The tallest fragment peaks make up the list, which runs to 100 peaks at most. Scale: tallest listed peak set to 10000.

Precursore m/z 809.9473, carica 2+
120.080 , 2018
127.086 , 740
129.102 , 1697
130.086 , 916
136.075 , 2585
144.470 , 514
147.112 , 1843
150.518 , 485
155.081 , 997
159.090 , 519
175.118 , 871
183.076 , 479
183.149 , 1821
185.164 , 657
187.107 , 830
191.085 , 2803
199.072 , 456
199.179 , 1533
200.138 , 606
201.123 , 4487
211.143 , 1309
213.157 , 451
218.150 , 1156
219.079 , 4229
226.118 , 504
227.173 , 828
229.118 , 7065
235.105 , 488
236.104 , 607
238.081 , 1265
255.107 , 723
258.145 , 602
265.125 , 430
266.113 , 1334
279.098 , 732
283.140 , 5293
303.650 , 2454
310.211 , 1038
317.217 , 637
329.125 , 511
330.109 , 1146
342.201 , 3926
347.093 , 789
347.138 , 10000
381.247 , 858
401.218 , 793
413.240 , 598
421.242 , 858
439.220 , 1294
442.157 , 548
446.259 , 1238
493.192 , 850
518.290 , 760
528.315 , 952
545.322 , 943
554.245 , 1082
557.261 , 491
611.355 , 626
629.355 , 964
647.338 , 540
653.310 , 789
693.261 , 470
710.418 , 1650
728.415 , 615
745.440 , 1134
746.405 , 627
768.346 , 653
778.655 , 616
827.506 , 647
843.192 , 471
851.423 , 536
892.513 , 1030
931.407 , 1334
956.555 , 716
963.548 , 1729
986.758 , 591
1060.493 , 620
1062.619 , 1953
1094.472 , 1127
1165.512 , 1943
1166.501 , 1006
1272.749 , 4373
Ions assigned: 147.112 y1; 218.150 y2; 317.217 y3; 446.259 y4; 545.322 y5; 745.440 y7; 892.513 y8; 963.548 y9; 1062.619 y10; 1272.749 y12; 219.079 b2; 347.138 b3; 129.102 y1-18; 130.086 y1-17; 200.138 y2-18; 201.123 y2-17; 728.415 y7-17; 155.081 b2-64; 283.140 b3-64; 329.125 b3-18; 330.109 b3-17; 191.085 a2; 310.211 int PIV; 381.247 int PIVA; 528.315 int PIVAF; 120.080 Imm-F
Proposed peptide: M(+15.99)AQPIVAFTVVEVAK
Reliability: very strong
PTMs: oxidation on M1; Molecular formula: C74H123N17O21S; Calculated monoisotopic mass: 1617.8800 Da; Error: +0.0 ppm; Explained intensity: 48%; Species: Homo sapiens; Observed mass: 1617.880 Da

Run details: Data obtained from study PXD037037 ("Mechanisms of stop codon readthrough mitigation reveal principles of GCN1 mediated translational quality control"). The study covers Caenorhabditis elegans and Homo sapiens. Digestion protease: trypsin. The measurements used Q Exactive HF as the mass spectrometer and HCD for fragmentation.